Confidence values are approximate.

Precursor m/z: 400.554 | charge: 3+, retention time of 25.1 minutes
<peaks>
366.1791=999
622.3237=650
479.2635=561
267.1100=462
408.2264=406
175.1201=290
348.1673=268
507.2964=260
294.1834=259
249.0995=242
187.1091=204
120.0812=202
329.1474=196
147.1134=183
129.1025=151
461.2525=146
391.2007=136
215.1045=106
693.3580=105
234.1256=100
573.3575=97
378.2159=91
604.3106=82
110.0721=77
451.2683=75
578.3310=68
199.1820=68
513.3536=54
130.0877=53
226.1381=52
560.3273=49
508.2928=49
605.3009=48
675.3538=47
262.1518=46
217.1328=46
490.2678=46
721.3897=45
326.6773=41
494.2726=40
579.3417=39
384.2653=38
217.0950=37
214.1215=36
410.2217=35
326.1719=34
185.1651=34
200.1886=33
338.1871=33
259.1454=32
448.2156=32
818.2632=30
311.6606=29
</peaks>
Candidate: EHVLVDVNFK, 0.99
PTMs: none
Calculated mass: 1198.6346 Da
Intensity explained: 83%
Source protein: Small ribosomal subunit protein bS1 (C3Y92_01540, A0A4P6HG13)
Protein positions: 50-59
Precursor neutral mass: 1198.640 Da
Order not fixed by the main ion series: E1-H2
Annotated peaks:
| m/z | ion |
|---|---|
| 147.11 | y(1) |
| 294.18 | y(2) |
| 408.23 | y(3) |
| 507.30 | y(4) |
| 622.32 | y(5) |
| 311.66 | y(5)^2 |
| 721.39 | y(6) |
| 267.11 | b(2) |
| 366.18 | b(3) |
| 479.26 | b(4) |
| 578.33 | b(5) |
| 693.36 | b(6) |
| 129.10 | y(1)-18 |
| 130.09 | y(1)-17 |
| 391.20 | y(3)-17 |
| 490.27 | y(4)-17 |
| 604.31 | y(5)-18 |
| 605.30 | y(5)-17 |
| 249.10 | b(2)-18 |
| 348.17 | b(3)-18 |
| 461.25 | b(4)-18 |
| 560.33 | b(5)-18 |
| 675.35 | b(6)-18 |
| 338.19 | a(3) |
| 451.27 | a(4) |
| 187.11 | internal VD-28 |
| 214.12 | internal VN |
| 215.10 | internal VD |
| 329.15 | internal DVN |
| 110.07 | imm(H) |
| 120.08 | imm(F) |

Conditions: The sample: material: cells; genotype: wild type; treatment: electron donor: methanol; dose: 20 mM; medium: sulfate basal medium with cobalt and vitamin B12; time: mid-exponential phase. The protease here was trypsin. These are HCD spectra acquired on Orbitrap Exploris 480.